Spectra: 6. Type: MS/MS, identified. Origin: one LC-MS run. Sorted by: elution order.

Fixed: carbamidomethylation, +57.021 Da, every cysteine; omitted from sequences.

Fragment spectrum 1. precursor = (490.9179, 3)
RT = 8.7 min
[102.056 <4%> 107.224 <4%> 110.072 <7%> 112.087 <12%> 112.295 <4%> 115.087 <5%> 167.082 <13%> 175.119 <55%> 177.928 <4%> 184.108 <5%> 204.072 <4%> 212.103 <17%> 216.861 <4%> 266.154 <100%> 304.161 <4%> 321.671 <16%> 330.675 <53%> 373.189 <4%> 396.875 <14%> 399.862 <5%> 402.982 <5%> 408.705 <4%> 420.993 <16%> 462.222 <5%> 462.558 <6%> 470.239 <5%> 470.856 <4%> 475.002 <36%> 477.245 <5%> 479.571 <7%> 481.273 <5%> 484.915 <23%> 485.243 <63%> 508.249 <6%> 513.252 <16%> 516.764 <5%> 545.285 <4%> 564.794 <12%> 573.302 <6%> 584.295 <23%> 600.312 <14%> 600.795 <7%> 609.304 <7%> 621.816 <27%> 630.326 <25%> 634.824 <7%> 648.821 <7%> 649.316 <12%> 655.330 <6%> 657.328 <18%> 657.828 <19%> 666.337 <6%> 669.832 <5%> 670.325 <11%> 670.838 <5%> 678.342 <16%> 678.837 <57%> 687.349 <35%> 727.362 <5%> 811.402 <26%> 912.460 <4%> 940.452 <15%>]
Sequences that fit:
  PNNLTRDEARER (prob. 0.99)
Modified residues: none
Backbone bonds with an ion: 8 of 11
Annotation:
175.12 → y1
304.16 → y2
266.15 → y4++
330.68 → y5++
516.76 → y8++
573.30 → y9++
630.33 → y10++
687.35 → y11++
212.10 → b2
811.40 → b7
940.45 → b8
584.30 → b10++
648.82 → b11++
321.67 → y5-H2O++
508.25 → y8-NH3++
564.79 → y9-NH3++
621.82 → y10-NH3++
678.34 → y11-H2O++
678.84 → y11-NH3++
462.22 → b8-NH3++
184.11 → a2
484.92 → precursor-H2O+++
485.24 → precursor-NH3+++
102.06 → imm E
112.09 → imm R-NH3

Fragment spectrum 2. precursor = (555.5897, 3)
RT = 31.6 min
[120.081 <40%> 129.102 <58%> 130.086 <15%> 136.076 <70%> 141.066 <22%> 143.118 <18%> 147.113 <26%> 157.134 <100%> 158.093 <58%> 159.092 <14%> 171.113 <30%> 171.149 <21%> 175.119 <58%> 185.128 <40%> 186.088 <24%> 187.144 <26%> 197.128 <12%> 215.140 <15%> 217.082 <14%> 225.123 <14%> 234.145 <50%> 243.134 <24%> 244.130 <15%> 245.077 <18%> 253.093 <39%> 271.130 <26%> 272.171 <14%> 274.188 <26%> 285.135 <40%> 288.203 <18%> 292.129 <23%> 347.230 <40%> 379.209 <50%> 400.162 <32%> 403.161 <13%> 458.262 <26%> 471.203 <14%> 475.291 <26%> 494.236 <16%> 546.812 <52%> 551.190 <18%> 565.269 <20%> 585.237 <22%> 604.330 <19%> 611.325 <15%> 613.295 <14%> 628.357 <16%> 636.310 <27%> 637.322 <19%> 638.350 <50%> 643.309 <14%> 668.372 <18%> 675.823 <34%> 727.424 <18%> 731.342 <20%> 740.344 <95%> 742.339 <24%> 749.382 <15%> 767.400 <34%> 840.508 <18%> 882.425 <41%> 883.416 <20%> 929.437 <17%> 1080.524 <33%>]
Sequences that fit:
  NAFHDPTDEYQLSK (prob. 0.99)
Modified residues: none
Backbone bonds with an ion: 9 of 13
Annotation:
147.11 → y1
234.15 → y2
347.23 → y3
475.29 → y4
638.35 → y5
767.40 → y6
882.43 → y7
1080.52 → y9
740.34 → y12++
186.09 → b2
585.24 → b5
129.10 → y1-H2O
130.09 → y1-NH3
458.26 → y4-NH3
749.38 → y6-H2O
731.34 → y12-H2O++
158.09 → a2
400.16 → FHD internal
471.20 → AFHD internal
120.08 → imm F
136.08 → imm Y
Apparently also in the isolation window: ALESQRDEVAADFGR (3+), giving y1 175.12, b2 185.13, y3 379.21, y4 494.24, y6 636.31, b8 929.44

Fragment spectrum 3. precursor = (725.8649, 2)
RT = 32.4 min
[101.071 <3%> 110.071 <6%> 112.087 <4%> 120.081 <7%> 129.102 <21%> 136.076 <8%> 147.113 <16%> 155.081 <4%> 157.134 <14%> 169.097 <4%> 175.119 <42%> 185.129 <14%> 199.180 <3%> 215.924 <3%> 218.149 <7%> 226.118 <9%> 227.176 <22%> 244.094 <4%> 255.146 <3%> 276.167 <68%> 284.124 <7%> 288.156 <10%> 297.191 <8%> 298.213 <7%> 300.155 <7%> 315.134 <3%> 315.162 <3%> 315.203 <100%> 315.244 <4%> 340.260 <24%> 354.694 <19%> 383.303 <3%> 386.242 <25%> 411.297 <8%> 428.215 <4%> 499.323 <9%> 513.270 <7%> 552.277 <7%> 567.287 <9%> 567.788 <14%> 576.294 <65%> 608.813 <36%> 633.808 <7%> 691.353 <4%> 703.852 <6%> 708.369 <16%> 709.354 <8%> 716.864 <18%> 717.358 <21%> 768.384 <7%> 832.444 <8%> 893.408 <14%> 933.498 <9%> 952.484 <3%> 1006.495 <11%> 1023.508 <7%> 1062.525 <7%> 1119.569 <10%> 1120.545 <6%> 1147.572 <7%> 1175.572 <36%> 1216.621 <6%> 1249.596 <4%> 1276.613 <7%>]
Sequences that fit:
  LADQLSDRFETR (prob. 0.99)
Modified residues: none
Backbone bonds with an ion: 7 of 11
Annotation:
175.12 → y1
276.17 → y2
552.28 → y4
708.37 → y5
1023.51 → y8
576.29 → y9++
633.81 → y10++
185.13 → b2
300.16 → b3
428.22 → b4
1175.57 → b10
1276.61 → b11
691.35 → y5-NH3
893.41 → y7-NH3
1006.50 → y8-NH3
567.29 → y9-H2O++
567.79 → y9-NH3++
1249.60 → y10-NH3
157.13 → a2
1147.57 → a10
716.86 → precursor-H2O++
717.36 → precursor-NH3++
244.09 → DQ internal
101.07 → imm Q
112.09 → imm R-NH3
120.08 → imm F

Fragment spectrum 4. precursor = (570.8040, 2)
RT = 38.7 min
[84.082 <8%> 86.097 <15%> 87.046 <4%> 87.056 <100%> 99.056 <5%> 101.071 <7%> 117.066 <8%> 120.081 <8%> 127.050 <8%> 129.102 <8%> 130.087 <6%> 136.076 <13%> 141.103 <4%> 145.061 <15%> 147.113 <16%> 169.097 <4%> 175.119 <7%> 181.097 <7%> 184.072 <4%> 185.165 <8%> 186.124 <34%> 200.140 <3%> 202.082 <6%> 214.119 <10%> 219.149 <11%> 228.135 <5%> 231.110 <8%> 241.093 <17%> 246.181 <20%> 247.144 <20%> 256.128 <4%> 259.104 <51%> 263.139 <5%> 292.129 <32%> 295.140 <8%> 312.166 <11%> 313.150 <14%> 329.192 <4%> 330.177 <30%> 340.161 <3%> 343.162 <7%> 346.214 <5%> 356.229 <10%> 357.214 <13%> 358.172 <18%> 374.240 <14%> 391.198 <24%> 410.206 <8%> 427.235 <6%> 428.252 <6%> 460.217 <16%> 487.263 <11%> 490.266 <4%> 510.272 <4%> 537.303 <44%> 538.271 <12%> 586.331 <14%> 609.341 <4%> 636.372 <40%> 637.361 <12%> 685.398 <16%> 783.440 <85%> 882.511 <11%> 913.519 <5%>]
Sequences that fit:
  GSNVFVYQVK (prob. 0.99)
Modified residues: none
Backbone bonds with an ion: 8 of 9
Annotation:
147.11 → y1
246.18 → y2
374.24 → y3
537.30 → y4
636.37 → y5
783.44 → y6
882.51 → y7
145.06 → b2
259.10 → b3
358.17 → b4
129.10 → y1-H2O
130.09 → y1-NH3
356.23 → y3-H2O
357.21 → y3-NH3
490.27 → y8-NH3++
127.05 → b2-H2O
241.09 → b3-H2O
340.16 → b4-H2O
117.07 → a2
231.11 → a3
330.18 → a4
184.07 → SN-H2O internal
186.12 → NV-CO internal
202.08 → SN internal
214.12 → NV internal
219.15 → VF-CO internal
247.14 → VF internal
263.14 → VY internal
292.13 → YQ internal
346.21 → VFV internal
391.20 → VYQ internal
410.21 → FVY internal
84.08 → imm K-NH3
87.06 → imm N
101.07 → imm Q
120.08 → imm F
136.08 → imm Y
Apparently also in the isolation window: AGVDIVVGTPGR (2+), giving y1 175.12, b3 228.14, y3 329.19, b4 343.16, y5 487.26, y6 586.33, y7 685.40

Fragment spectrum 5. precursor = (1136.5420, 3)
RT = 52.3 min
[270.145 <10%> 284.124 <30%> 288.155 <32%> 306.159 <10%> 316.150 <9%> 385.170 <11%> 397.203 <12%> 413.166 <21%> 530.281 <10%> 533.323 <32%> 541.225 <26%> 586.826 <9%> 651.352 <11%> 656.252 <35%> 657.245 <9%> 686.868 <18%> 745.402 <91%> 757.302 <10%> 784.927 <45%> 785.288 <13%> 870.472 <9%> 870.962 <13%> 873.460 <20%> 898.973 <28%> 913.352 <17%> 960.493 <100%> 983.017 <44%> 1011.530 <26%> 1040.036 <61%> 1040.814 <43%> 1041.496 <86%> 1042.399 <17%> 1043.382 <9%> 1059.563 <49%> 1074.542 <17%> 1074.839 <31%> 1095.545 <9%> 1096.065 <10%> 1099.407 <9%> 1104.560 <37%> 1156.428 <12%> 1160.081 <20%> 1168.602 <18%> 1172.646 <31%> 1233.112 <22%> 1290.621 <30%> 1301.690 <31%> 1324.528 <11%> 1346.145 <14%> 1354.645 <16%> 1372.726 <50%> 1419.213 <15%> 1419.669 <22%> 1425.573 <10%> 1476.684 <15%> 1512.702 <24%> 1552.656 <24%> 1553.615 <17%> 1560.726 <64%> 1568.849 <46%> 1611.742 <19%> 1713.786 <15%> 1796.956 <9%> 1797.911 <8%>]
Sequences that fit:
  SVTPADEQDEQEGGPAGGNPVAELVSQPDKVMR (prob. 0.99)
Modified residues: none
Backbone bonds with an ion: 20 of 32
Annotation:
306.16 → y2
533.32 → y4
745.40 → y6
873.46 → y7
960.49 → y8
1059.56 → y9
530.28 → y9++
1172.65 → y10
586.83 → y10++
1301.69 → y11
651.35 → y11++
1372.73 → y12
686.87 → y12++
1568.85 → y14
784.93 → y14++
898.97 → y17++
983.02 → y19++
1011.53 → y20++
1040.04 → y21++
1104.56 → y22++
1233.11 → y24++
1290.62 → y25++
1354.65 → y26++
1476.68 → y28++
1560.73 → y30++
288.16 → b3
1095.55 → y22-H2O++
1160.08 → y23-NH3++
1346.15 → y26-NH3++
270.15 → b3-H2O
1425.57 → b14-H2O
284.12 → PAD internal
385.17 → TPAD internal
413.17 → PADE internal
541.23 → PADEQ internal
656.25 → PADEQD internal

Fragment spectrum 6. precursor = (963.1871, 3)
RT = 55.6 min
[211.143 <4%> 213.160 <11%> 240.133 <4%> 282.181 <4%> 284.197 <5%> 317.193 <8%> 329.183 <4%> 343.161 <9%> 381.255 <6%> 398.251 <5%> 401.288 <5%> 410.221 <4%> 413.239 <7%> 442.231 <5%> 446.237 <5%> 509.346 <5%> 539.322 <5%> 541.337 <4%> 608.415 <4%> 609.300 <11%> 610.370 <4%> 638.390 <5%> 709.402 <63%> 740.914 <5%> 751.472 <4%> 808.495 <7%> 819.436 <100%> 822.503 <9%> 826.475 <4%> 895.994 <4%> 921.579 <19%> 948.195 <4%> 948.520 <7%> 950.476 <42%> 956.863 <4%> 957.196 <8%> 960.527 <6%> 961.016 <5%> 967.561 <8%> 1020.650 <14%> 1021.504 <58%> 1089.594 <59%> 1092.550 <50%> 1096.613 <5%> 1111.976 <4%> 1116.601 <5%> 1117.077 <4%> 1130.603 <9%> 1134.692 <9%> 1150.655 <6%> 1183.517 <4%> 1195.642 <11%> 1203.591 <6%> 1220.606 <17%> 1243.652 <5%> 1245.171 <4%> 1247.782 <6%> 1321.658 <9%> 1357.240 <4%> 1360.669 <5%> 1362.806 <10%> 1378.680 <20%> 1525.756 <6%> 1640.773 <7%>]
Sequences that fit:
  LVAEKPIAVVGGIDFGTQAAMPIYEAAR (prob. 0.99)
Modified residues: none
Backbone bonds with an ion: 22 of 27
Annotation:
317.19 → y3
446.24 → y4
609.30 → y5
819.44 → y7
410.22 → y7++
950.48 → y8
1021.50 → y9
1092.55 → y10
1220.61 → y11
1321.66 → y12
1378.68 → y13
1525.76 → y14
1640.77 → y15
213.16 → b2
284.20 → b3
413.24 → b4
541.34 → b5
638.39 → b6
751.47 → b7
822.50 → b8
921.58 → b9
1020.65 → b10
1134.69 → b12
1247.78 → b13
1362.81 → b14
1203.59 → y11-NH3
1360.67 → y13-H2O
1117.08 → y22-NH3++
960.53 → b20-H2O++
961.02 → b20-NH3++
957.20 → precursor-H2O+++
211.14 → PI internal
282.18 → PIA internal
329.18 → AEK internal
343.16 → GGID internal

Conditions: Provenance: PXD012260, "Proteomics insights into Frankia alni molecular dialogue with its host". Organism of origin: Frankia alni ACN14a. Conditions of this sample: strain: ACN14a. Cleaved with trypsin. Note that the instrument was Q Exactive.